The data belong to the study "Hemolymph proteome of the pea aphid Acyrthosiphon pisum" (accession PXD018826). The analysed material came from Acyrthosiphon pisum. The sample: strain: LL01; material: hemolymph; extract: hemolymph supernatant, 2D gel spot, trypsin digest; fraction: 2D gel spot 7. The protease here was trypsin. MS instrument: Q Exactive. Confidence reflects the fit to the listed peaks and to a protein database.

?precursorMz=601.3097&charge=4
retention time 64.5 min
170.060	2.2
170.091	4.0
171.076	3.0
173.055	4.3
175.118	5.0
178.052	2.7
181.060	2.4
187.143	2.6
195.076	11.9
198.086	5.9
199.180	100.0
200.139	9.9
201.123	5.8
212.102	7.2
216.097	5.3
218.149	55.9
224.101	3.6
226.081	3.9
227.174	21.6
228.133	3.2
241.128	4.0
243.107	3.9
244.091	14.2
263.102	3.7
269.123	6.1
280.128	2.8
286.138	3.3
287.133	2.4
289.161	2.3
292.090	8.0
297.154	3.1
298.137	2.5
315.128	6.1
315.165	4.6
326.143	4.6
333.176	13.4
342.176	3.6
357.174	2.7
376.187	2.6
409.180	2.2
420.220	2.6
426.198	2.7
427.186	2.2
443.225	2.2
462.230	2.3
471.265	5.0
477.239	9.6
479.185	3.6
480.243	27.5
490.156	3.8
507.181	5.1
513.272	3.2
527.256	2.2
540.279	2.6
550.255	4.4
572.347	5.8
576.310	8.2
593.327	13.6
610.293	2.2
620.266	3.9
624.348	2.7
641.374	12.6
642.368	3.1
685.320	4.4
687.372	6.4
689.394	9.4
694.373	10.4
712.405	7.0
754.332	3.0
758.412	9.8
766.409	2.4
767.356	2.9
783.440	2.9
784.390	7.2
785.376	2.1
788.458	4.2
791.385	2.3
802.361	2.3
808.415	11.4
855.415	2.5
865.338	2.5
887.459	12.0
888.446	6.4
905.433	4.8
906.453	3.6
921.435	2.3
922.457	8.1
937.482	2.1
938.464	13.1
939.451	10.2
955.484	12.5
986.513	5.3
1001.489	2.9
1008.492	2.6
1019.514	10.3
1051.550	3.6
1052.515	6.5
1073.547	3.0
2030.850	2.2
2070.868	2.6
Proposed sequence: (cam)-LIGDAAKNQVAMNPNNTIFDAK [doubtful, 15%]; or LIGDAAKNQVAM(cam)NPNNTIFDAK [doubtful, 10%]; or none of these [leaning, 75%]
Neutral mass: 2401.210 Da
Assigned peaks, assuming the first:
* 200.139 = y_2-18
* 201.123 = y_2-17
* 218.149 = y_2
* 244.091 = GDA internal
* 286.138 = IGD internal
* 315.128 = GDAA internal
* 315.165 = y_3-18
* 326.143 = NPN internal
* 333.176 = y_3
* 342.176 = NQV internal
* 357.174 = IGDA internal
* 376.187 = IFD internal
* 443.225 = NNTI internal
* 462.230 = y_4-18
* 480.243 = y_4
* 593.327 = y_5
* 694.373 = y_6
* 791.385 = y_7-17
* 808.415 = y_7
* 922.457 = y_8
* 938.464 = y_17^2+
* 1019.514 = y_9